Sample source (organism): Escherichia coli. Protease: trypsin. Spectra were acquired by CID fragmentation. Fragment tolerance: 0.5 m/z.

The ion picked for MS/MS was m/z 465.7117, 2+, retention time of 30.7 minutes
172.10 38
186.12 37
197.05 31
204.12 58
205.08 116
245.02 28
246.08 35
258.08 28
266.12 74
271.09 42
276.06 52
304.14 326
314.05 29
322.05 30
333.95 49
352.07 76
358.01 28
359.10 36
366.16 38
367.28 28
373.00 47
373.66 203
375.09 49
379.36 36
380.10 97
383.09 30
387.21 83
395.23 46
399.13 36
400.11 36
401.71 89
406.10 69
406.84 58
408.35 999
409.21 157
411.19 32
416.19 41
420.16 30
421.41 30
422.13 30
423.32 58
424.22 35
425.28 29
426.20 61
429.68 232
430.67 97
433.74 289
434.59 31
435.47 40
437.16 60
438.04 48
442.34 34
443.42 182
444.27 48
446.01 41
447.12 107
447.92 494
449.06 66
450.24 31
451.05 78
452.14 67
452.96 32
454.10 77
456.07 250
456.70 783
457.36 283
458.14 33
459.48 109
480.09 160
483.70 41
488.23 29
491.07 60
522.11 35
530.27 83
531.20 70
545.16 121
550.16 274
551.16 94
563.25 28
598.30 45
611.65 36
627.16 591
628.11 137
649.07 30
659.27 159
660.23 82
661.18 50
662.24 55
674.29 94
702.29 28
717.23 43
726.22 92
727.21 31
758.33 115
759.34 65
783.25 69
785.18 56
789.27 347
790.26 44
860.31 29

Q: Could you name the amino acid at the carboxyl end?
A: R = arginine.

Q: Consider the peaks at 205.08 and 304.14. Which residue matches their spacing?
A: Difference 99.06, in line with valine (V) (residue mass 99.07).

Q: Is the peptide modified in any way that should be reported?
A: Affirmative: oxidation on M1 and oxidation on M7.

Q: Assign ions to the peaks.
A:
409.21	y3 +SM[+15.9949]R
480.09	y4 +A
627.16	y5 +F
726.22	y6 +V
205.08	b2 +M[+15.9949]G
304.14	b3 +V
456.70	precursor-H2O++
628.11	y5 isotope
727.21	y6 isotope

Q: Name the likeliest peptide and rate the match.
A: M[+15.9949]GVFASM[+15.9949]R
Match confidence: 0.98
Alternatives: none

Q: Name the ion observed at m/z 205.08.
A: m/z 205.08 is due to b2, that is, the first 2 residues (MG), charge 1+.

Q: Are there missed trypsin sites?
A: Zero.

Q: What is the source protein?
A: UPF0259 membrane protein YciC (yciC, P21365), residues 170 to 177.

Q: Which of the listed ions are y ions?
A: y3, y4, y5 and y6.